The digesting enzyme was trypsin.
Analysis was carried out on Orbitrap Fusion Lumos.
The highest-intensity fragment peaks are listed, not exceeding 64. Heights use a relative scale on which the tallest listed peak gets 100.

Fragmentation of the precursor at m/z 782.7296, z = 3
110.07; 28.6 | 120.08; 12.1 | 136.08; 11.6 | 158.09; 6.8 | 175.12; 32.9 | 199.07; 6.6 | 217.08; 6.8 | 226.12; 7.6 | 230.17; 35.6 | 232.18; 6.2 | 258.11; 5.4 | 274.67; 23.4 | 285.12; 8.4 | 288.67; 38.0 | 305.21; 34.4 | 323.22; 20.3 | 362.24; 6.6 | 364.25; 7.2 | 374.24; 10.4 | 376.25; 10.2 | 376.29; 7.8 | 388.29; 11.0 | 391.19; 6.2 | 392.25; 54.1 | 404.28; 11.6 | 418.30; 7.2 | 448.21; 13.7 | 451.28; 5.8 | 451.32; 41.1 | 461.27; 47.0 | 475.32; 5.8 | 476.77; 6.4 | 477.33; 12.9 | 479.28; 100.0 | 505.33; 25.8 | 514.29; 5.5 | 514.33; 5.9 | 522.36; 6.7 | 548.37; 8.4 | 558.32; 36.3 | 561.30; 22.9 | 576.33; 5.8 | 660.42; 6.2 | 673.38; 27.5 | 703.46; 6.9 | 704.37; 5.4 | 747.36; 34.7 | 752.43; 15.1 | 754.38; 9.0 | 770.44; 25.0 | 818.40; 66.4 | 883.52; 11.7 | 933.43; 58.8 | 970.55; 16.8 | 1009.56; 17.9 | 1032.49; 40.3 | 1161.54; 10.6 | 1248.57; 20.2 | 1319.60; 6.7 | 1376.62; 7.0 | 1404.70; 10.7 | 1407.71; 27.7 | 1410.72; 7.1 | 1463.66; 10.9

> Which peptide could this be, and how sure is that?
(+304.21)-SSPPPLSGASEVDAGELGSER
Conf.: 99%

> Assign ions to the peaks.
| m/z | ion |
|---|---|
| 175.12 | y1 |
| 391.19 | y3 |
| 448.21 | y4 |
| 561.30 | y5 |
| 747.36 | y7 |
| 818.40 | y8 |
| 933.43 | y9 |
| 1032.49 | y10 |
| 1161.54 | y11 |
| 1248.57 | y12 |
| 1319.60 | y13 |
| 1376.62 | y14 |
| 1463.66 | y15 |
| 392.25 | b1 |
| 479.28 | b2 |
| 576.33 | b3 |
| 673.38 | b4 |
| 770.44 | b5 |
| 883.52 | b6 |
| 970.55 | b7 |
| 158.09 | y1-NH3 |
| 461.27 | b2-H2O |
| 558.32 | b3-H2O |
| 752.43 | b5-H2O |
| 1009.56 | b8-H2O |
| 364.25 | a1 |
| 451.28 | a2 |
| 199.07 | int(SE-H2O) |
| 217.08 | int(SE) |
| 258.11 | int(AGE) |
| 305.21 | tag ion |

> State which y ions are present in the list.
y1, y3, y4, y5, y7, y8, y9, y10, y11, y12, y13, y14 and y15.

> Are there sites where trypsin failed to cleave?
Missed sites: 0.

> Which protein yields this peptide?
Protein C-mannosyl-transferase DPY19L1 (Dpy19l1, A6X919), residues 22 to 42.

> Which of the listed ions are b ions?
b1, b2, b3, b4, b5, b6 and b7.